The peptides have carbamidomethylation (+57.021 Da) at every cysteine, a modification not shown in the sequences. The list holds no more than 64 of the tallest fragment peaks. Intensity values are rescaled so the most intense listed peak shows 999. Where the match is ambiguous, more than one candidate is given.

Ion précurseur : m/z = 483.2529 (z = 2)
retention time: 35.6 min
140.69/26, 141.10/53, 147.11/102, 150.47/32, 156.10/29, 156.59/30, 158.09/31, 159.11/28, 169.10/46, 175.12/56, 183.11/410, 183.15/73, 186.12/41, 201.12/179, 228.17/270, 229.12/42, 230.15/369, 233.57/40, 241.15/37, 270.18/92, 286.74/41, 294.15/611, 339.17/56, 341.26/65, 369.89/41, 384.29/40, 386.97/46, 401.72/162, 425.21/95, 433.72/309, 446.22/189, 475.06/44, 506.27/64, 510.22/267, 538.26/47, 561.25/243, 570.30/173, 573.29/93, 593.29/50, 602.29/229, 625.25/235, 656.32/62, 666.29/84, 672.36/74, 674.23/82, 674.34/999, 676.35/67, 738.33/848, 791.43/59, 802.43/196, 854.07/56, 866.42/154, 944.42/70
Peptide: VKLDTDM[Oxidation]K
P(correct): 99%
Close rivals: n/a
Formula: C40H72N10O15S; Monoisotopic mass: 964.4899 Da; Error: +1.4 ppm; Explained intensity: 64%; Bonds covered: 6 of 7; Precursor neutral mass: 964.491 Da
Fragment assignments: 147.11 = y_1 | 228.17 = b_2 | 230.15 = y_2-CH4SO | 294.15 = y_2 | 341.26 = b_3 | 425.21 = y_7-NH3++ | 433.72 = y_7++ | 446.22 = y_4-CH4SO | 510.22 = y_4 | 561.25 = y_5-CH4SO | 625.25 = y_5 | 672.36 = b_6 | 674.34 = y_6-CH4SO | 738.33 = y_6 | 802.43 = y_7-CH4SO | 866.42 = y_7

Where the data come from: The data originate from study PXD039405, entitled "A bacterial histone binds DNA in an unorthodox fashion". Sample details: organism: Bdellovibrio bacteriovorus; material: cells; extract: whole cell extract; method: Q Exactive, HCD, 120 min gradient. Digestion enzyme: trypsin. The fragments were produced by HCD.